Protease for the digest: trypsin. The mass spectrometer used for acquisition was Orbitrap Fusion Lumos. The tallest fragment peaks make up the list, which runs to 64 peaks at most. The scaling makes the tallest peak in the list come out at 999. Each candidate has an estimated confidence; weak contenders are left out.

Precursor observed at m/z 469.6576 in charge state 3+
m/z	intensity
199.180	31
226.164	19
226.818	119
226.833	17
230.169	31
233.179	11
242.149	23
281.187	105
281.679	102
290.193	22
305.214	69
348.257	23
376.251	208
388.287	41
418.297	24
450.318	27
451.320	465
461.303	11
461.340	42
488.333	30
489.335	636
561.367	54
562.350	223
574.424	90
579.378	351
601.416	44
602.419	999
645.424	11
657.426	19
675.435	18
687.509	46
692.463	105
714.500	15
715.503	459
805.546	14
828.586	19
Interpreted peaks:
- y1 +K(+304.21), 451.32
- y1²⁺, 226.16
- y2 +Q, 579.38
- y2²⁺, 290.19
- y3 +L, 692.46
- y4 +L, 805.55
- b1 +(+304.21)-A, 376.25
- b2 +L, 489.34
- b3 +L, 602.42
- b4 +L, 715.50
- b5 +L, 828.59
- y2-H2O, 561.37
- y2-NH3, 562.35
- y2-NH3²⁺, 281.68
- y3-NH3, 675.44
- a1, 348.26
- a2, 461.34
- a3, 574.42
- a4, 687.51
- LQ internal, 242.15
- whole tag, 305.21
Likeliest peptide: (+304.21)-ALLLLQK(+304.21) [near certain]
Modified residues: a TMTpro tag on the N-terminus and a TMTpro tag on K7 | Mass error: -0.6 ppm | Share of listed intensity explained: 88% | Cleavages seen: 6 of 6 | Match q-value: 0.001 | Precursor neutral mass: 1405.951 Da | Residues the ladder does not order: none